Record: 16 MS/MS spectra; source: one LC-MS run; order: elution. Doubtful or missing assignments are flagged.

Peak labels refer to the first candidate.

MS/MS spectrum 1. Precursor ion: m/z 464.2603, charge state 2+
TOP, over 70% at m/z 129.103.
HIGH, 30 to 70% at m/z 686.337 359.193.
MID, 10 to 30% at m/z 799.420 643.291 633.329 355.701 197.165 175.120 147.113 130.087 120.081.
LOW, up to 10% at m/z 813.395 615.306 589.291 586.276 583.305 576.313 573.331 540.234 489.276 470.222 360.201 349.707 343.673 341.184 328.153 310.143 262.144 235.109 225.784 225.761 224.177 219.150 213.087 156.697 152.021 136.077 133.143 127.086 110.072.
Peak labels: y1 (147.11), y2 (262.14), y3 (359.19), y5 (589.29), y6 (686.34), y6²⁺ (343.67), y7 (799.42), y1-H2O (129.10), y1-NH3 (130.09), y3-H2O (341.18), y4-H2O (470.22), b2-H2O (224.18), int. PTE-H2O (310.14), int. PTE (328.15), int. PTEPD (540.23)
Match: KLPTEPDK
Estimated confidence: almost certain
Other possibilities: none in contention
Share of listed intensity explained: 57%
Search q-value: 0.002

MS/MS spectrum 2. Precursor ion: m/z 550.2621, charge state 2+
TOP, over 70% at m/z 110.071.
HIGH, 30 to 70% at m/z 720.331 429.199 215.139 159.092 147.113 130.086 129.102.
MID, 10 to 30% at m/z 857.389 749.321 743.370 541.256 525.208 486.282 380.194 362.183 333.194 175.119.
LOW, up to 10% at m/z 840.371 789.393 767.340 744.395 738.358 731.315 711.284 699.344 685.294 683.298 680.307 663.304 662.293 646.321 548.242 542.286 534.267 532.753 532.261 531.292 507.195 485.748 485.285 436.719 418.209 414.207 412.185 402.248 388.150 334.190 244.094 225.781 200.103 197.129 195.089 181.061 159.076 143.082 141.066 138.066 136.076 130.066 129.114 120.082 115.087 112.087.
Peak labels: y1 (147.11), y2 (333.19), y4 (534.27), y5 (663.30), y6 (720.33), y7 (857.39), y7²⁺ (429.20), y8²⁺ (485.75), b3 (380.19), b6 (680.31), b7 (767.34), y1-H2O (129.10), y1-NH3 (130.09), y7-NH3 (840.37), b3-H2O (362.18), b5-H2O (548.24), b6-H2O (662.29), b7-H2O (749.32), a2 (215.14), precursor-H2O²⁺ (541.26), int. HG (195.09), int. GENS (388.15), immonium H (110.07), immonium W (159.09)
Match: ELHGENSWK
Estimated confidence: almost certain
Other possibilities: none in contention
Share of listed intensity explained: 70%
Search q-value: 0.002
Another precursor seems to contribute: ENNPDLAGDR (2+), giving y1 (175.12), b2 (244.09), y4 (418.21), y5 (531.29), y6 (646.32), b6 (683.30), y7 (743.37)

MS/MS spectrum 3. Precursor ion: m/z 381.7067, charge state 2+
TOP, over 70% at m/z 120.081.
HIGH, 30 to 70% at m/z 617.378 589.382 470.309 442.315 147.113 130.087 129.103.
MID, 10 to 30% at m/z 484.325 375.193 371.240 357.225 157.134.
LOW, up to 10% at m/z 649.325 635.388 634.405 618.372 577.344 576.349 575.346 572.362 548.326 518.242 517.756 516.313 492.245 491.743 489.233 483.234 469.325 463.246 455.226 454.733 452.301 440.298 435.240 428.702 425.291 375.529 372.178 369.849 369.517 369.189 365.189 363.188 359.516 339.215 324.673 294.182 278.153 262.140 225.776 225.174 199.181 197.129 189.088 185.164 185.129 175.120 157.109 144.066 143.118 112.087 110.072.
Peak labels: nothing assigned
Match: unassigned

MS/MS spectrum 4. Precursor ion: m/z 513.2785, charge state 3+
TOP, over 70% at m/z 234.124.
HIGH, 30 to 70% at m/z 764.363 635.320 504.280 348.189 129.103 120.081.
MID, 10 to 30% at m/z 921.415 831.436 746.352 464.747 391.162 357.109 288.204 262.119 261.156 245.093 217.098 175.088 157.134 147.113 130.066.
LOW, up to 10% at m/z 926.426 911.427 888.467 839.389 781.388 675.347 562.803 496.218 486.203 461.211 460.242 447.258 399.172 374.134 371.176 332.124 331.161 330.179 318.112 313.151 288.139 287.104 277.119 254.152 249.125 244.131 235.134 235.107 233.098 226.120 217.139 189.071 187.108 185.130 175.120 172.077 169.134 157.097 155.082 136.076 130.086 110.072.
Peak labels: y1 (147.11), y4 (460.24), y8 (888.47), y10²⁺ (562.80), b2 (185.13), y1-H2O (129.10), y1-NH3 (130.09), a2 (157.13), immonium H (110.07)
Match: AITQHVEVVTPSEK
Estimated confidence: about even
Other possibilities: none in contention
Another precursor seems to contribute: NFEMGVSNK (2+), giving y2 (261.16), b2 (262.12), y3 (348.19), b3 (391.16), y4 (447.26), y5 (504.28), y6 (635.32), y7 (764.36), y8 (911.43)

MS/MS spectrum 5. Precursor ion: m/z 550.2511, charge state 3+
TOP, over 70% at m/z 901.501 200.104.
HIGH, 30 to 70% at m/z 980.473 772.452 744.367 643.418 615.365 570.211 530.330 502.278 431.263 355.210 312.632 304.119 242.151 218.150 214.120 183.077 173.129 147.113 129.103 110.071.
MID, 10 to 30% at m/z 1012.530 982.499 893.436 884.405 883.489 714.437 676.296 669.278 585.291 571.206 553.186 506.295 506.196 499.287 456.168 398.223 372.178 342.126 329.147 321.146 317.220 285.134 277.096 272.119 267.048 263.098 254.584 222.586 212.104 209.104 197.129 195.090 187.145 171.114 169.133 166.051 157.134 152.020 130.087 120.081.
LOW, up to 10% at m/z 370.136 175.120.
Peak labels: nothing assigned
Match: no peptide assigned
Several fragments fit a peptide of similar m/z: AQEELVNVAK (2+), giving y1 (147.11), b2 (200.10), y2 (218.15), y3 (317.22), b3 (329.15), y4 (431.26), y5 (530.33), y6 (643.42), y7 (772.45), y8 (901.50)

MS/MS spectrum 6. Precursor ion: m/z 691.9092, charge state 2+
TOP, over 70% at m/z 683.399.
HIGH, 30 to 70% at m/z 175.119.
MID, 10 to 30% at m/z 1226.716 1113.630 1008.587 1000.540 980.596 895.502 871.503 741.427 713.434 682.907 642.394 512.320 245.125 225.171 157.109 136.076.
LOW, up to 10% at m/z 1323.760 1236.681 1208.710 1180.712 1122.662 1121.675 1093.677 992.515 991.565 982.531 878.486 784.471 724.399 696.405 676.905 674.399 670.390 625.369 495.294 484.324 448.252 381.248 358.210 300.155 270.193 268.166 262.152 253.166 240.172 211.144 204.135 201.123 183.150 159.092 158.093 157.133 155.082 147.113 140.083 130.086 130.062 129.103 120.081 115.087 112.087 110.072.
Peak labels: nothing assigned
Match: unassigned

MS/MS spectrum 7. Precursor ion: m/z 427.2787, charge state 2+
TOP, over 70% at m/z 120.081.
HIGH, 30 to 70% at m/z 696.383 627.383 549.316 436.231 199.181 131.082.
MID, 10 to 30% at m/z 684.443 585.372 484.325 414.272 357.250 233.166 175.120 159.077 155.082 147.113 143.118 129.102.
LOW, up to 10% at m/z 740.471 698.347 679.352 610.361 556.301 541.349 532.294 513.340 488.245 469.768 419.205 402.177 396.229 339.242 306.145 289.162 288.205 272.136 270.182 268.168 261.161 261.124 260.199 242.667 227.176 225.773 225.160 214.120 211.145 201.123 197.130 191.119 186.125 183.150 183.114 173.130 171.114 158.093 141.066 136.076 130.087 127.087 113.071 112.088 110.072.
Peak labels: y1 (147.11), y2 (260.20), y3 (357.25), y4 (414.27), y5 (513.34), y6 (627.38), y7 (740.47), b2 (227.18), y1-H2O (129.10), y1-NH3 (130.09), y3-H2O (339.24), y6-NH3 (610.36), a2 (199.18), int. GPL (268.17)
Match: LINVGPLK
Estimated confidence: almost certain
Other possibilities: none in contention
Share of listed intensity explained: 25%
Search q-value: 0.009

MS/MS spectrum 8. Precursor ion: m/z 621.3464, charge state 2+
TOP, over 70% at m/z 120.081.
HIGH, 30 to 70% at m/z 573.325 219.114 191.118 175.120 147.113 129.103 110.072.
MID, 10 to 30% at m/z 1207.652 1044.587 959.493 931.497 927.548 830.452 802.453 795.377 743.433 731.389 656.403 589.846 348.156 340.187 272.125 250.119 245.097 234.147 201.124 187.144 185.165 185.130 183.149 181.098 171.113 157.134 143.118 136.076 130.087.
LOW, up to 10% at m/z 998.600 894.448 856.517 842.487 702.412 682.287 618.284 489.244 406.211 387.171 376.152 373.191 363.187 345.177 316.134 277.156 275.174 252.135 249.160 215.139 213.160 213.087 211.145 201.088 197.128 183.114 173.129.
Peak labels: nothing assigned
Match: unknown

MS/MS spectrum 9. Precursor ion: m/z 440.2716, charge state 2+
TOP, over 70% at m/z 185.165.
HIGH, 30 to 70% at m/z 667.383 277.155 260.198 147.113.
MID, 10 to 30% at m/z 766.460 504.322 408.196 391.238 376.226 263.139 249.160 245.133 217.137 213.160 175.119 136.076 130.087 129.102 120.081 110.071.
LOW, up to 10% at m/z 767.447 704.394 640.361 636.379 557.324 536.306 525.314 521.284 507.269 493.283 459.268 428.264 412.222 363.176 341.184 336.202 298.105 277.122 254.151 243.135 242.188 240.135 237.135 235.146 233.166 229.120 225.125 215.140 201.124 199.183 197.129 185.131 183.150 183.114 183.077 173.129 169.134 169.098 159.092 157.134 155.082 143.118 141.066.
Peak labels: y1 (147.11), y2 (260.20), y3 (391.24), y4 (504.32), y5 (667.38), y6 (766.46), b2 (213.16), b3 (376.23), y1-H2O (129.10), y1-NH3 (130.09), y2-H2O (242.19), a2 (185.17), int. LM-CO (217.14), int. VY-CO (235.15), int. LM (245.13), int. YL-CO (249.16), int. VY (263.14), int. YL (277.16), int. YLM (408.20), int. YLMI (521.28), immonium Y (136.08)
Match: LVYLMIK
Estimated confidence: highly likely
Other possibilities: none in contention
Share of listed intensity explained: 73%
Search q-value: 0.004

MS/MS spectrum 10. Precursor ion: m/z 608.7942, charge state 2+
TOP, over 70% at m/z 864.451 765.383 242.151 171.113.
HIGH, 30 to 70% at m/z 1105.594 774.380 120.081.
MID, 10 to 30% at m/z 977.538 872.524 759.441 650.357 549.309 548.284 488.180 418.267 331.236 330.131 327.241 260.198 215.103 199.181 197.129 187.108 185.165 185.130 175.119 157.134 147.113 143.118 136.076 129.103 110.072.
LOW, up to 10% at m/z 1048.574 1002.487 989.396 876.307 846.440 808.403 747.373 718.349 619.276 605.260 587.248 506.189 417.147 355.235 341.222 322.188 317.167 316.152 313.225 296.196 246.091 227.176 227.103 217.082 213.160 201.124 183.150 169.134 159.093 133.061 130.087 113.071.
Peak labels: y1 (175.12), y2 (322.19), y4 (548.28), y6 (774.38), y8 (1002.49), b2 (215.10), b3 (330.13), a2 (187.11), immonium F (120.08)
Match: DVDLPEPEFR
Estimated confidence: highly likely
Other possibilities: none in contention
Share of listed intensity explained: 16%
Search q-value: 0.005

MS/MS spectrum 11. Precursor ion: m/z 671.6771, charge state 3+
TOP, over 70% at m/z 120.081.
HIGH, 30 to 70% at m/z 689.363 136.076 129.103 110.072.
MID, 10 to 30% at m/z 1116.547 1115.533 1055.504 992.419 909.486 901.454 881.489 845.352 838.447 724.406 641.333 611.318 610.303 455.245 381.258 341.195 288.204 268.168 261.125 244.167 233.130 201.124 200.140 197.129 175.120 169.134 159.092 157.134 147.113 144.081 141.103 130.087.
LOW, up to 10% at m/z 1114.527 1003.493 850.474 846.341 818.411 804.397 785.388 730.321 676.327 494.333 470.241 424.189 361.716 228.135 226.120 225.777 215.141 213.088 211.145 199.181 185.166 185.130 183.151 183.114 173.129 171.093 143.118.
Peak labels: y1 (147.11), y2 (244.17), y6 (689.36), y16³⁺ (610.30), b2 (185.13), y1-H2O (129.10), y1-NH3 (130.09), y10-NH3 (1114.53), a2 (157.13), immonium H (110.07), immonium F (120.08), y10-NH3 isotope (1115.53)
Match: LAPPQEVFSFAHPNFSPK
Estimated confidence: about even
Other possibilities: none in contention

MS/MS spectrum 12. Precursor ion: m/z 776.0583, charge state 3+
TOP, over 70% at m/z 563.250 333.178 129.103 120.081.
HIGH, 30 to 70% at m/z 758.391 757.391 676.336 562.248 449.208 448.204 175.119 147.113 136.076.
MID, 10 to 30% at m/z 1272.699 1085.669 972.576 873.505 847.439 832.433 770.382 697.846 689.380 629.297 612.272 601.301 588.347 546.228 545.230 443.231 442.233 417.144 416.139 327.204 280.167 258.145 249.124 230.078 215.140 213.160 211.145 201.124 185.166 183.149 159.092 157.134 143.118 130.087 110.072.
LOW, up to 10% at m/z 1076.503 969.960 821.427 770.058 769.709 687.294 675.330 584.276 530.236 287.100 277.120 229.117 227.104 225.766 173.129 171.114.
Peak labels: nothing assigned
Match: unknown

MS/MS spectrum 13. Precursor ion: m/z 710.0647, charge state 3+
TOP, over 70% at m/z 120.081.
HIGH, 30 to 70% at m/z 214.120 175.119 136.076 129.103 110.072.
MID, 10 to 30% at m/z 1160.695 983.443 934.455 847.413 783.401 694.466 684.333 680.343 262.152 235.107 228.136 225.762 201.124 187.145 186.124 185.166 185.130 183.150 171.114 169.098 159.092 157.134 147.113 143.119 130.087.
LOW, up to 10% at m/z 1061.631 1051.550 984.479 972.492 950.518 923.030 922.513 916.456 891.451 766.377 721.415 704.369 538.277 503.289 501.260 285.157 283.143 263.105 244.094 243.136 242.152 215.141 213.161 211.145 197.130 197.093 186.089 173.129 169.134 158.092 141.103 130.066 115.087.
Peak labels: y1 (147.11), y6 (721.42), y9 (1061.63), y10 (1160.70), y16²⁺ (922.51), b2 (214.12), b3 (285.16), y1-H2O (129.10), y1-NH3 (130.09), b2-NH3 (197.09), a2 (186.12), int. NAP (283.14), int. LEFI (503.29), immonium F (120.08)
Match: VNAPTEDQIVQVLEFIGKK
Estimated confidence: more likely than not
Other possibilities: none in contention

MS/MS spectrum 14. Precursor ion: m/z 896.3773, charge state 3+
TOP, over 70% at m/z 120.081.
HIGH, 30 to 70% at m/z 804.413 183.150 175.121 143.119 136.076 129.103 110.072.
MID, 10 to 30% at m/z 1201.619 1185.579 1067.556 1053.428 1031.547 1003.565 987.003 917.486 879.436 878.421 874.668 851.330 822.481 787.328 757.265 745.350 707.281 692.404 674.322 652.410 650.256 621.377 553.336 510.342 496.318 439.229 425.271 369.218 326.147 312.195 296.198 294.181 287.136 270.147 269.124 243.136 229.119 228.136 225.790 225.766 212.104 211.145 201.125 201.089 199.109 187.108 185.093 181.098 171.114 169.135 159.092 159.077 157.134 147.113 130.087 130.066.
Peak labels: nothing assigned
Match: no peptide assigned

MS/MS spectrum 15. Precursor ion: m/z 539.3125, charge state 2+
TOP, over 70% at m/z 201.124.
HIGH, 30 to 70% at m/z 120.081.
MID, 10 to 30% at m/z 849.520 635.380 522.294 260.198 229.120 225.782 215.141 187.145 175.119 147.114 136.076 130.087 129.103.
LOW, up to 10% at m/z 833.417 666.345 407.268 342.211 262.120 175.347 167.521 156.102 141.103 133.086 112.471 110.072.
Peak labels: y1 (147.11), y2 (260.20), y3 (407.27), y4 (522.29), y5 (635.38), y7 (849.52), b2 (229.12), y1-H2O (129.10), y1-NH3 (130.09), a2 (201.12), int. IT-CO (187.15), int. IT (215.14), immonium F (120.08)
Match: DITLLDFLK
Estimated confidence: highly likely
Other possibilities: none in contention
Share of listed intensity explained: 67%
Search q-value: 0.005

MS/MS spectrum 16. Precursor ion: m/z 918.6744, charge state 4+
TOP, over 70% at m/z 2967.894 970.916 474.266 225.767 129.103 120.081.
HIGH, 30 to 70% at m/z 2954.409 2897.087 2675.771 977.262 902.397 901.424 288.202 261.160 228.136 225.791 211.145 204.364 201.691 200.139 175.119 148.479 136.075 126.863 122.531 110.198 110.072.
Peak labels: nothing assigned
Match: none found

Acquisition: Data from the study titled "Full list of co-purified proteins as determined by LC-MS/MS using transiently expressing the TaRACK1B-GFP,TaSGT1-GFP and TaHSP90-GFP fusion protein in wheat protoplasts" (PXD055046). The sample was taken from Triticum aestivum. The sample: material: protoplasts; genotype: transient expression of TaSGT1-GFP; treatment: bait TaSGT1-GFP; time: 16 h after transfection; extract: immunoprecipitation eluate. Proteins were proteolysed with trypsin. Ion dissociation was performed by HCD.